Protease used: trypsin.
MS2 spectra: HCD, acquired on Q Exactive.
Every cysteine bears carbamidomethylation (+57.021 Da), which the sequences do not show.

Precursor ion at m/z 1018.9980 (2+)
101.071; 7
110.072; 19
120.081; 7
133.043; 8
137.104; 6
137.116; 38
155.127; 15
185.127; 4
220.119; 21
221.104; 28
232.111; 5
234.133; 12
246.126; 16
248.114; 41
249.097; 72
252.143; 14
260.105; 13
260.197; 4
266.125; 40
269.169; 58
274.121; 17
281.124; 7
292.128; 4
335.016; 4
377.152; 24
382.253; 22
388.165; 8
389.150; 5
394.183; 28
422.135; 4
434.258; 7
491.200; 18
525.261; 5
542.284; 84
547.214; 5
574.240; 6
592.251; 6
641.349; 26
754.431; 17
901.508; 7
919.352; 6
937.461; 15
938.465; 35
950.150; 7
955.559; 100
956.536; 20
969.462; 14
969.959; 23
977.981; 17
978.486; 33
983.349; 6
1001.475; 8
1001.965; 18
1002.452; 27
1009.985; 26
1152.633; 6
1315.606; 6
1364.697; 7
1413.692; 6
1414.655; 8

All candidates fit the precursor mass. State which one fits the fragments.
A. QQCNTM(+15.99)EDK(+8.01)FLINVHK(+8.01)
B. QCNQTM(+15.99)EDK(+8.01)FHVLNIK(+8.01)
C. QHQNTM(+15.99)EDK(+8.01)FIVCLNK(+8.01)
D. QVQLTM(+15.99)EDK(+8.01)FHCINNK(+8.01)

C

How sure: 0.99
Explained peaks:
101.071  a1
110.072  H immonium
120.081  F immonium
133.043  C(cam) immonium
137.116  y1-18
155.127  y1
232.111  int VC-28
246.126  int CL-28
248.114  b2-18
249.097  b2-17
252.143  y2-17
260.105  int VC
266.125  b2
269.169  y2
274.121  int CL
377.152  b3-17
382.253  y3
388.165  int CLN
394.183  b3
491.200  b4-17
525.261  y4-17
542.284  y4
592.251  b5-17
641.349  y5
754.431  y6
901.508  y7
983.349  b8-17
1009.985  parent-18^2
1152.633  y9